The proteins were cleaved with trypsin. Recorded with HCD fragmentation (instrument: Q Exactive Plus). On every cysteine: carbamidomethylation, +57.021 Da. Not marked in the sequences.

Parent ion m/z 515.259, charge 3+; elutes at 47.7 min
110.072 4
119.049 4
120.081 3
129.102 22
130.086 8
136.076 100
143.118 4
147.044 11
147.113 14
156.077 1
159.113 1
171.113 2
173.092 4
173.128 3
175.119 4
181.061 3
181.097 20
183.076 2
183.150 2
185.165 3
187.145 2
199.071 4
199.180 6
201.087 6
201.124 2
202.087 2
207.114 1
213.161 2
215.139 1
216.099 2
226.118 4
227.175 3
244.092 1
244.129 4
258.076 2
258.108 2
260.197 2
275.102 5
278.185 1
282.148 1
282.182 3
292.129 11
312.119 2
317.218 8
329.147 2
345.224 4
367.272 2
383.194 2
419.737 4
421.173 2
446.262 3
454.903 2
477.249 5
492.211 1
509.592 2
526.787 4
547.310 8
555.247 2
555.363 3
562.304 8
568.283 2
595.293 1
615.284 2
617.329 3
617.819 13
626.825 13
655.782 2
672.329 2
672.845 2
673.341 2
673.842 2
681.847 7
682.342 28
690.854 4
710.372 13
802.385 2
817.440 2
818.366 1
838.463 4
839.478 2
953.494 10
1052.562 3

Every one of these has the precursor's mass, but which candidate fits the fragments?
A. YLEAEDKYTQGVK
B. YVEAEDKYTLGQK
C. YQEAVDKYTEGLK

Answer: C
Matched b and y ions stand at 2 for A, 2 for B and 19 for C.

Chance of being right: 0.99
Fragment matches:
147.11 → y1
260.20 → y2
317.22 → y3
159.11 → y3++
446.26 → y4
547.31 → y5
710.37 → y6
838.46 → y7
419.74 → y7++
953.49 → y8
477.25 → y8++
1052.56 → y9
526.79 → y9++
562.30 → y10++
626.83 → y11++
690.85 → y12++
292.13 → b2
421.17 → b3
492.21 → b4
129.10 → y1-H2O
130.09 → y1-NH3
617.82 → y11-H2O++
681.85 → y12-H2O++
682.34 → y12-NH3++
275.10 → b2-NH3
143.12 → int. AV-CO
171.11 → int. AV
173.09 → int. EA-CO
183.08 → int. EA-H2O
201.09 → int. EA
244.13 → int. DK
258.11 → int. QE
329.15 → int. QEA
136.08 → Y immonium